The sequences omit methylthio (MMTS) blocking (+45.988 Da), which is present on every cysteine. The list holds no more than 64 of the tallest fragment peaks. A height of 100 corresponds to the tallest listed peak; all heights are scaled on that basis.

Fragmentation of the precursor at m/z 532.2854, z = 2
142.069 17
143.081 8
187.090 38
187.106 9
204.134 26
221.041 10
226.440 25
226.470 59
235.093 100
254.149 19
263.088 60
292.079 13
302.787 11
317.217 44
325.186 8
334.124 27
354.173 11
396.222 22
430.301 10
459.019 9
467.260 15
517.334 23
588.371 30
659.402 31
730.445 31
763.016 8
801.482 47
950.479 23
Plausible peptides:
#1 LCAAAASILGK - 0.99
Modified residues: only the fixed ones | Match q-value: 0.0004 | Observed mass: 1062.556 Da
Fragment matches:
- y2, 204.134
- y3, 317.217
- y4, 430.301
- y5, 517.334
- y6, 588.371
- y7, 659.402
- y8, 730.445
- y9, 801.482
- y10, 950.479
- b2, 263.088
- b3, 334.124
- y2-NH3, 187.106
- a2, 235.093
- internal-AA, 143.081
- internal-CA, 221.041
- internal-CAA, 292.079

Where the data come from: Sample species: Homo sapiens. Recorded for this sample: strain: HEK293T; material: whole-cell lysate; extract: none (whole-cell digest); pool: Control-PEROXO and HA-PEROXO cells combined, high pH fractionated. Cleavage enzyme: trypsin. The instrument in this experiment was Q Exactive HF-X.